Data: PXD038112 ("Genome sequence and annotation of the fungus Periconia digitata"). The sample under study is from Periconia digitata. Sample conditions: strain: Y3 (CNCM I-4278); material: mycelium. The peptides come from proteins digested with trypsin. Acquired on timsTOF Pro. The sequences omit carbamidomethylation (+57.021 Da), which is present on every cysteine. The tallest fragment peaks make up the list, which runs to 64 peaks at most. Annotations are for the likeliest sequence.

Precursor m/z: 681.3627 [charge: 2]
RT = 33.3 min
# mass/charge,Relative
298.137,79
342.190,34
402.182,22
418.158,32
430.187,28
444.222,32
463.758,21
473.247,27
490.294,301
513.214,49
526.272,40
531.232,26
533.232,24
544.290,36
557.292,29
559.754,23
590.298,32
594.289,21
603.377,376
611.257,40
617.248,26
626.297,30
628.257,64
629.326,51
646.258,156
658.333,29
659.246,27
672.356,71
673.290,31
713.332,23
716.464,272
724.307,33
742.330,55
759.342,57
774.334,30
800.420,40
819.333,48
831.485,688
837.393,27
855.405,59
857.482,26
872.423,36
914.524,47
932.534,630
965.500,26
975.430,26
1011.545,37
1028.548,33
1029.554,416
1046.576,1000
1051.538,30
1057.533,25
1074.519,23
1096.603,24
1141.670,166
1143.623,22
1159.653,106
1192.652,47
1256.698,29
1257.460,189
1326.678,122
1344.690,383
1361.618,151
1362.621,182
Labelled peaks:
mz,ion
490.29,y4
603.38,y5 +I
716.46,y6 +I
831.49,y7 +D
932.53,y8 +T
1046.58,y9 +N
1159.65,y10 +I
430.19,b4
531.23,b5 +T
646.26,b6 +D
759.34,b7 +I
872.42,b8 +I
914.52,y8-18
1028.55,y9-18
1029.55,y9-17
298.14,b3-18
628.26,b6-18
742.33,b7-17
855.41,b8-17
672.36,p-18^2
Best match: DSINTDIITLTR (confidence 0.99)
Precursor error: -6.6 ppm | Bond coverage: 7 of 11 | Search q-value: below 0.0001 | Organism: Periconia digitata | Neutral mass: 1360.711 Da